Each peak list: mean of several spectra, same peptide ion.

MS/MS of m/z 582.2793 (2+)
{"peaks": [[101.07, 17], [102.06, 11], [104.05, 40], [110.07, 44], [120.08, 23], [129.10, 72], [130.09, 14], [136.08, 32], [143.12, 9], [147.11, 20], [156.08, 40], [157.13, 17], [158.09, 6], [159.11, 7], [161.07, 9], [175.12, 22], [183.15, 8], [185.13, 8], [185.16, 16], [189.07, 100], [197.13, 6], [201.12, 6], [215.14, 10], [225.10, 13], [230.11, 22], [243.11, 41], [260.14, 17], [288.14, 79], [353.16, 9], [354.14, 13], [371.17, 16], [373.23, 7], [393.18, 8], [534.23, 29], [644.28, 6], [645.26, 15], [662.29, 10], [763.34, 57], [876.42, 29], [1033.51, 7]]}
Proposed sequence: MGVITQYQSH
Posterior probability: 99%
Competing matches: none close
PTMs: none; Formula: C50H78N14O16S; Intensity explained: 72%; Protein match: Glucose-1-phosphate adenylyltransferase (glgC, P0A6V1); Protein's organism: Escherichia coli; Order not shown by the fragments: M1-G2
Marked peaks: 156.08 y1 | 243.11 y2 | 371.17 y3 | 534.23 y4 | 662.29 y5 | 763.34 y6 | 876.42 y7 | 189.07 b2 | 288.14 b3 | 225.10 y2-H2O | 353.16 y3-H2O | 354.14 y3-NH3 | 644.28 y5-H2O | 645.26 y5-NH3 | 161.07 a2 | 260.14 a3 | 197.13 int IT-H2O | 215.14 int IT | 230.11 int TQ | 393.18 int TQY | 101.07 imm. Q | 104.05 imm. M | 110.07 imm. H | 136.08 imm. Y

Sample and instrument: Species sampled: Escherichia coli. Method used for fragmentation: HCD.